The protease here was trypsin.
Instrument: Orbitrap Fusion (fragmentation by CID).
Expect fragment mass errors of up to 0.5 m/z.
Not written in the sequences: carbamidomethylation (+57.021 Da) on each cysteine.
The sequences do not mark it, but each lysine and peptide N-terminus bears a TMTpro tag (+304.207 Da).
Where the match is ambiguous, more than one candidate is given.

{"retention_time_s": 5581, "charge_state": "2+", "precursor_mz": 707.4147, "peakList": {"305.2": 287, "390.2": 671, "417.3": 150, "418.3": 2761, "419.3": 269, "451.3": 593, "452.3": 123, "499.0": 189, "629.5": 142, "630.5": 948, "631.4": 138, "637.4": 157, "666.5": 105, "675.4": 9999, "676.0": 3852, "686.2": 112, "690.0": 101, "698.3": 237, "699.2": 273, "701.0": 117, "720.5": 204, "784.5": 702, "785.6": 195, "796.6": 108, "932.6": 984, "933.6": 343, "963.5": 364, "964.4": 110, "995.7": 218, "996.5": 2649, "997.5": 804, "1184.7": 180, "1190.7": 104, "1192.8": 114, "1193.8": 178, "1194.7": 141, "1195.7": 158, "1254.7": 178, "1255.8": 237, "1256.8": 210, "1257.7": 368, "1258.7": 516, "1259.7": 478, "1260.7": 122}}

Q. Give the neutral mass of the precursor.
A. 1412.815 Da, where the mass equals 2 times (m/z − 1.00728).

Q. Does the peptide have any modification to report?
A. Yes; oxidation on M4.

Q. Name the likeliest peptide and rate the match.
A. LPDM(ox)SVK - fairly confident, 90%

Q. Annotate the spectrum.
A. 390.2 [a1], 418.3 [b1], 419.3 [b1 13C], 451.3 [y1], 452.3 [y1 13C], 630.5 [b3], 631.4 [b3 13C], 784.5 [y4], 785.6 [y4 13C], 963.5 [b6], 964.4 [b6 13C], 996.5 [y6], 997.5 [y6 13C]

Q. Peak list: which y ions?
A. y1, y4 and y6.

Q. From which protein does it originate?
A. Neuroblast differentiation-associated protein AHNAK (AHNAK, Q09666), residues 687 to 693.

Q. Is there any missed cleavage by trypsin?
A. Missed cleavages: none.